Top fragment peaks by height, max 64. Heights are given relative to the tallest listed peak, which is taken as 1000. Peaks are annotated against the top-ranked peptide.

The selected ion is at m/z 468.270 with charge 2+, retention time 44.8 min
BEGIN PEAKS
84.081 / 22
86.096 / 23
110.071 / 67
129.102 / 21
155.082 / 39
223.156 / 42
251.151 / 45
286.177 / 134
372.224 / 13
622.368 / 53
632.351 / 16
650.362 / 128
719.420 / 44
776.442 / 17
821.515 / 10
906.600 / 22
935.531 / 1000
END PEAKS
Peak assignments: y(3)+ 286.177, b(2)+ 251.151, b(6)+ 650.362, b(6)-H2O+ 632.351, a(2)+ 223.156, a(6)+ 622.368, precursor+ 935.531, immonium K-NH3 84.081, immonium L/I 86.096, immonium H 110.071
Top hit: HLKDGVPGL
P(correct): 0.90
Elemental formula: C42H70N12O12
Calculated mass: 934.5236 Da
Explained intensity: 90%
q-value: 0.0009
From protein: Protein CIP2A (CIP2A, Q8TCG1)
Neutral mass: 934.525 Da

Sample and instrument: Source species: Homo sapiens. Sample conditions: run type: fraction series; strain: SK-N-MC expressing HLA-A*02:01; material: cells; health: Ewing sarcoma; treatment: untreated; extract: HLA class I peptides (bb7.2 immunoprecipitation); fraction: 8. No protease was used to prepare these peptides. Instrument = Orbitrap Fusion.